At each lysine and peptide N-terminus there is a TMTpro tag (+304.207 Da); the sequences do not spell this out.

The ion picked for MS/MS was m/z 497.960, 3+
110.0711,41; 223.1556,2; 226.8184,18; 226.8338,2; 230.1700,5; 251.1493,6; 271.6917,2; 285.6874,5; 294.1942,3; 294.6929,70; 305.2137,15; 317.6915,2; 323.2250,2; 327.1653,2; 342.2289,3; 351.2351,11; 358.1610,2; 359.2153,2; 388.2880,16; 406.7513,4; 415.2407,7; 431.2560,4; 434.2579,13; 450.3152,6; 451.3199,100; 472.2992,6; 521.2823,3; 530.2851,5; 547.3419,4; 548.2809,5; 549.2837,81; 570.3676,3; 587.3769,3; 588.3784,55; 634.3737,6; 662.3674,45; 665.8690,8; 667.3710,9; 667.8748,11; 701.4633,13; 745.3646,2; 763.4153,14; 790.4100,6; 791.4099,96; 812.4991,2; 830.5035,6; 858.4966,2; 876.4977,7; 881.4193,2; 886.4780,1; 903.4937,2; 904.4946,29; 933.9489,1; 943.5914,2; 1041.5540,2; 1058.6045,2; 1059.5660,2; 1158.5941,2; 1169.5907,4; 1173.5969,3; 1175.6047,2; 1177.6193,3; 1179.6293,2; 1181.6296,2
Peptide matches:
1. EDIELHK - very high
Modified residues: only the fixed ones
Matched intensity: 80%
Order not shown by the fragments: none
Annotation:
110.0711  Imm-H
223.1556  LH-CO internal
251.1493  LH internal
294.6929  y2++
305.2137  cleaved tag
351.2351  y3++
358.1610  DIE internal
406.7513  y4-H2O++
434.2579  b1
451.3199  y1
472.2992  y5++
521.2823  b6++
549.2837  b2
570.3676  y2-H2O
588.3784  y2
634.3737  a3
662.3674  b3
701.4633  y3
763.4153  a4
791.4099  b4
812.4991  y4-H2O
830.5035  y4
876.4977  a5
886.4780  b5-H2O
904.4946  b5
943.5914  y5
1041.5540  b6

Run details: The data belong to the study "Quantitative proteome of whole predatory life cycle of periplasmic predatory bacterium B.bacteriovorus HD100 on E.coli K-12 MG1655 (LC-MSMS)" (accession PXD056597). The sample was taken from Bdellovibrio bacteriovorus HD100. Protease: trypsin. The instrument in this experiment was Orbitrap Fusion Lumos.